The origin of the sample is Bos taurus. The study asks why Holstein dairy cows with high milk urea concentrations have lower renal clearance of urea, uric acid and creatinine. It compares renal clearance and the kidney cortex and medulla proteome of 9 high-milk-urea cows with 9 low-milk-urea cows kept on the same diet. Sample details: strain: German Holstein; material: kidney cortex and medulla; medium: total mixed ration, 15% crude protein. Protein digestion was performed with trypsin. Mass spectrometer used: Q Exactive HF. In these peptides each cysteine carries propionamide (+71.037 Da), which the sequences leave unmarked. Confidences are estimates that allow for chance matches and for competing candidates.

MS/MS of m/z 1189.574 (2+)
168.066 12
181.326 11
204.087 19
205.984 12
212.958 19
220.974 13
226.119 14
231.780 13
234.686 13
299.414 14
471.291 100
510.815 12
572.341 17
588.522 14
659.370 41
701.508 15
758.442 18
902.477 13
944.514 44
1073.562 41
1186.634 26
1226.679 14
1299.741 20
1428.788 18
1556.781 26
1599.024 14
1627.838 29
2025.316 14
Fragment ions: y4 (471.291) | y5 +T (572.341) | y6 +S (659.370) | y7 +V (758.442) | y8 +W (944.514) | y9 +E (1073.562) | y10 +L (1186.634) | y11 +L (1299.741) | y12 +E (1428.788) | y14 +AQ (1627.838) | int. PQ (226.119)
Matches:
1) AGMSM(+15.99)EQAQELLEWVSTPQVK, tentative
2) AGM(+15.99)SMEQAQELLEWVSTPQVK, tentative
Too few site-determining ions to place the modification firmly.
Protein match: Glutathione S-transferase kappa (GSTK1, A0AAA9TW47); Residues: 145-165; Protein's organism: Bos taurus; Observed mass: 2377.133 Da